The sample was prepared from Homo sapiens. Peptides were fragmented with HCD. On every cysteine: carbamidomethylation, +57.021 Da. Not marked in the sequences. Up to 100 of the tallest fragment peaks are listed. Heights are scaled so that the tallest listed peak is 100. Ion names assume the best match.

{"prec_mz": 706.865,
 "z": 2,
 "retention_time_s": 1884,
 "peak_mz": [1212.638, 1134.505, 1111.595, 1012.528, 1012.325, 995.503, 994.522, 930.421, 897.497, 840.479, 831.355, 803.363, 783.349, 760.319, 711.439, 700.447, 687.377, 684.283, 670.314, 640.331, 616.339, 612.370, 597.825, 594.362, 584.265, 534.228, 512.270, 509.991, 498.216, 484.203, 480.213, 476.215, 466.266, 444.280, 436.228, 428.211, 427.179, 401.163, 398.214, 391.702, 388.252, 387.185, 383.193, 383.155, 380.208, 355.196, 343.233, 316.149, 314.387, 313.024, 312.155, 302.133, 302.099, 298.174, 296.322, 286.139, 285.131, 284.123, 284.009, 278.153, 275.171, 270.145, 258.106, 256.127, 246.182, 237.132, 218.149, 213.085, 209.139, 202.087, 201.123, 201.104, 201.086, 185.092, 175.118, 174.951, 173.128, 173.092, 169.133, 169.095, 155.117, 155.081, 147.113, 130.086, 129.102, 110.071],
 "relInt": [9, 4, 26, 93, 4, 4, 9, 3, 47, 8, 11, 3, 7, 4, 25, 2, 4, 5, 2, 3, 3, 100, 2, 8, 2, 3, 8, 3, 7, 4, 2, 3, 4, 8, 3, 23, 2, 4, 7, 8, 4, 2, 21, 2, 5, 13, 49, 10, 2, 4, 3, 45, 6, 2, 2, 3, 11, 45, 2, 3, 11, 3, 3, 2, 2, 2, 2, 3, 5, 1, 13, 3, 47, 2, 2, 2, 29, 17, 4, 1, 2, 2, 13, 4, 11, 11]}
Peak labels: 147.11 is y(1) +K; 246.18 is y(2) +V; 343.23 is y(3) +P; 444.28 is y(4) +T; 612.37 is y(6) +PA; 711.44 is y(7) +V; 840.48 is y(8) +E; 897.50 is y(9) +G; 1012.53 is y(10) +N(deam); 1111.60 is y(11) +V; 1212.64 is y(12) +T; 201.09 is b(2) +AE; 302.13 is b(3) +T; 129.10 is y(1)-H2O; 130.09 is y(1)-NH3; 594.36 is y(6)-H2O; 994.52 is y(10)-H2O; 995.50 is y(10)-NH3; 597.83 is y(12)-H2O^2; 284.12 is b(3)-H2O; 383.19 is b(4)-H2O; 498.22 is b(5)-H2O; 684.28 is b(7)-H2O; 783.35 is b(8)-H2O; 173.09 is a(2); 169.10 is int PA; 173.13 is int TV-CO; 201.12 is int TV; 270.15 is int PAT; 286.14 is int GEV; 298.17 is int TPV; 302.10 is int N(deam)GE; 316.15 is int TVN(deam); 401.16 is int VN(deam)GE; 466.27 is int PATPV
Leading candidate: AETVN(deam)GEVPATPVK
Match confidence: very high
Chemical formula: C61H101N15O23
Theoretical neutral mass: 1411.7195 Da
Intensity explained: 76%
Cleavages seen: 11 of 13
Protein: RELT-like protein 1 (RELL1, Q8IUW5)
Observed mass: 1411.715 Da